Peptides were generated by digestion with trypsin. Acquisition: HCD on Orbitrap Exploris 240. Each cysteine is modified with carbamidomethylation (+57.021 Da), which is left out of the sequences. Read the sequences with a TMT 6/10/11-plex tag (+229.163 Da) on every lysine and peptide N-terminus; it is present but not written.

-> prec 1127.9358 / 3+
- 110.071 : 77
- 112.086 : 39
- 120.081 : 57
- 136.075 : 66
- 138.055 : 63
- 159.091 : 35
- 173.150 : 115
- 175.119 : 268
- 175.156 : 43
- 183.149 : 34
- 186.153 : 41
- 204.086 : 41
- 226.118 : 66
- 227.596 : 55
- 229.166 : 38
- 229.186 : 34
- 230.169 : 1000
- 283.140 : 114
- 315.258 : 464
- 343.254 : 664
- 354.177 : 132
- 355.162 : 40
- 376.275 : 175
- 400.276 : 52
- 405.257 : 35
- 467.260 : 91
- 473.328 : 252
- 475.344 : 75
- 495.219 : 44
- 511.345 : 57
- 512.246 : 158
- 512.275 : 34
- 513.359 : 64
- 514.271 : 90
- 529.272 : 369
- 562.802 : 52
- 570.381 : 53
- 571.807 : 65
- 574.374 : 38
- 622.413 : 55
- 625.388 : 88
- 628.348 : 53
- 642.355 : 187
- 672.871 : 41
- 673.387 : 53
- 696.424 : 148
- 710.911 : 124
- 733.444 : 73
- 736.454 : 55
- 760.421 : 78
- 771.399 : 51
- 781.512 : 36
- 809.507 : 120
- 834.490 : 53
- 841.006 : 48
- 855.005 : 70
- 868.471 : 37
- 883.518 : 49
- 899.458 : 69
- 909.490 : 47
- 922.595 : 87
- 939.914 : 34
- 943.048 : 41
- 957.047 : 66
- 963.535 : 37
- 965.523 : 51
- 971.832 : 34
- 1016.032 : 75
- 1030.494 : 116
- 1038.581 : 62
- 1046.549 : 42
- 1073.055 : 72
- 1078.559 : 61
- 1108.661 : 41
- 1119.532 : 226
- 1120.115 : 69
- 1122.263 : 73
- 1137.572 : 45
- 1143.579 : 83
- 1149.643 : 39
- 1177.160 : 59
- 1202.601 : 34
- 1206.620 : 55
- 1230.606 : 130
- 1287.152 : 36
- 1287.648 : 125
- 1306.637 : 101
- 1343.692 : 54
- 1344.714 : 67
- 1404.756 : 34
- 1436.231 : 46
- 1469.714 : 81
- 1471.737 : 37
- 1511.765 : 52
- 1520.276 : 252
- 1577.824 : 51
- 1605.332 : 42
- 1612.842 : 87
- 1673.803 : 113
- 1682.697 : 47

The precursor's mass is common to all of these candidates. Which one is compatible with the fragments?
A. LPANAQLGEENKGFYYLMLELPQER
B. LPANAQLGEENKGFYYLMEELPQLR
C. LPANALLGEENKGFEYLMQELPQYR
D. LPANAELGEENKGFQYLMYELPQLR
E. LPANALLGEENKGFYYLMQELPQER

Option E, LPANALLGEENKGFYYLMQELPQER. Matched fragment ions of the b and y series: 12 for A, 9 for B, 22 for C, 9 for D and 31 for E.

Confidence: 0.99
Peaks accounted for: 112.086 is imm. R-NH3; 120.081 is imm. F; 136.075 is imm. Y; 175.119 is y1; 226.118 is PQ internal; 230.169 is cleaved tag; 283.140 is PAN internal; 315.258 is a1; 343.254 is b1; 354.177 is PANA internal; 355.162 is PQE internal; 467.260 is PANAL internal; 511.345 is b3; 512.246 is y4-NH3; 529.272 is y4; 625.388 is b4; 642.355 is y5; 696.424 is b5; 771.399 is y6; 781.512 is a6; 809.507 is b6; 855.005 is b12^2; 883.518 is b13^2; 899.458 is y7; 922.595 is b7; 957.047 is b14^2; 1016.032 is y14^2; 1030.494 is y8; 1038.581 is b15^2; 1073.055 is y15^2; 1108.661 is b9; 1120.115 is b16^2; 1122.263 is prec-NH3^3; 1137.572 is y16^2; 1143.579 is y9; 1230.606 is y18^2; 1287.152 is y19^2; 1306.637 is y10; 1343.692 is y20^2; 1436.231 is y22^2; 1469.714 is y11; 1471.737 is y23^2; 1511.765 is y24-NH3^2; 1520.276 is y24^2; 1673.803 is y13